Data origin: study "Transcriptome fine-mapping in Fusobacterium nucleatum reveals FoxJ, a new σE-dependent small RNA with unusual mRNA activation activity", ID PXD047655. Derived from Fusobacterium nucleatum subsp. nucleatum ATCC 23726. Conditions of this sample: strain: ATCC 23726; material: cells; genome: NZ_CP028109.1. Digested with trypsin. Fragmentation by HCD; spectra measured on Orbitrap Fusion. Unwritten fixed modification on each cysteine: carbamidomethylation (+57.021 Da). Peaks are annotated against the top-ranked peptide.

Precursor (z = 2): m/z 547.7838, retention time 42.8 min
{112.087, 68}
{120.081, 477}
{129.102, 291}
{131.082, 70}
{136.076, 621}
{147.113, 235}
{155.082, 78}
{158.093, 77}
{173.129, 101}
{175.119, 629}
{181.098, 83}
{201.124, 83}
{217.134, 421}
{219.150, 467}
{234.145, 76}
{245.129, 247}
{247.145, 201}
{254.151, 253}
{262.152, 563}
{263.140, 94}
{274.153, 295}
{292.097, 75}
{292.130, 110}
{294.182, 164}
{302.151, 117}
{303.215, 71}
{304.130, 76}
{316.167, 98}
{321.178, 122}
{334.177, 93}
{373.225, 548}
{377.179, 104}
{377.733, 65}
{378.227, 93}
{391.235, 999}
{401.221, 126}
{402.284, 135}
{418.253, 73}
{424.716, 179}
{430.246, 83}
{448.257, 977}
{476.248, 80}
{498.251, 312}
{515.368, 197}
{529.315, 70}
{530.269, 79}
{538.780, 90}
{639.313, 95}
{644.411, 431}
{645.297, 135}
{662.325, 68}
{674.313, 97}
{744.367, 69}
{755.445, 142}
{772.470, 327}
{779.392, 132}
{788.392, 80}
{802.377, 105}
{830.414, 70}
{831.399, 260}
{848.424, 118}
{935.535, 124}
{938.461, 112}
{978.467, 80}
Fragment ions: y1 (175.119), y3 (418.253), y4(2+) (274.153), y5 (662.325), y7 (848.424), y7(2+) (424.716), y8(2+) (498.251), b2 (247.145), b3 (334.177), y1-17 (158.093), y5-17 (645.297), y6-17 (744.367), y7-18 (830.414), y7-17 (831.399), y8-17 (978.467), b3-18 (316.167), a2 (219.150), precursor-18(2+) (538.780), R-17 immonium (112.087), F immonium (120.081)
Interpretation: VFSVDESRR
Confidence in the match: 0.99
Formula: C46H75N15O16 | Monoisotopic mass: 1093.5516 Da | Bonds covered: 7 of 8 | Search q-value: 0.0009 | Protein's organism: Fusobacterium nucleatum | Stretches of unproven order: S7-R8
Further peaks fit a co-eluting peptide: GTYQEIVKR [z=2] - y2 (303.215), y3 (402.284), y4 (515.368), y5 (644.411), y6 (772.470), y7 (935.535)